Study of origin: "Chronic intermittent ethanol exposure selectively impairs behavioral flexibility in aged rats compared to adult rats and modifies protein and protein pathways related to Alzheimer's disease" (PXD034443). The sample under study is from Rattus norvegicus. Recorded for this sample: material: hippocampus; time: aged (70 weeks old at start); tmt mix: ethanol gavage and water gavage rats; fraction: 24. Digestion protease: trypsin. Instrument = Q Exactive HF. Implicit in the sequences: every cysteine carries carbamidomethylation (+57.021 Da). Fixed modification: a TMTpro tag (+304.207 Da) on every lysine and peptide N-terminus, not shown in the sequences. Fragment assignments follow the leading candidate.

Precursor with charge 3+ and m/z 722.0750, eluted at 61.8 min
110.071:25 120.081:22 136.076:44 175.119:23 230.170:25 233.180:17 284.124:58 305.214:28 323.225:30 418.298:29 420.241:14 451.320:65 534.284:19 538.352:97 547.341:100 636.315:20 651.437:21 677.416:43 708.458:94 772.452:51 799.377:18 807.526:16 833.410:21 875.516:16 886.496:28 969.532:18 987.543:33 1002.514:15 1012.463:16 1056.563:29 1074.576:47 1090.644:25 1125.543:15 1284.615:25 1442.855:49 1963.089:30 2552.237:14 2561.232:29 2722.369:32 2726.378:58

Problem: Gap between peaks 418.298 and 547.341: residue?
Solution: The observed gap, 129.043, agrees with the residue mass of glutamate (E), 129.043.

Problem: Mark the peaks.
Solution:
547.341,b2
538.352,y2
708.458,y4
451.320,y1
284.124,PAD internal
772.452,b4
1074.576,b7
987.543,b6
418.298,b1
1056.563,b7-H2O
886.496,b5
305.214,whole tag
1090.644,y8
651.437,y3
969.532,b6-H2O
807.526,y5

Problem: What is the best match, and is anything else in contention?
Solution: IEPQNTSPADVGISK
Confidence: confident

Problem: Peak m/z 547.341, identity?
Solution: m/z 547.341: b2, the first 2 residues (IE), charge 1+.

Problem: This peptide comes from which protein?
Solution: Erbin (Erbin, A0A8I6AE43), residues 833 to 847 (shared; other genes: 1).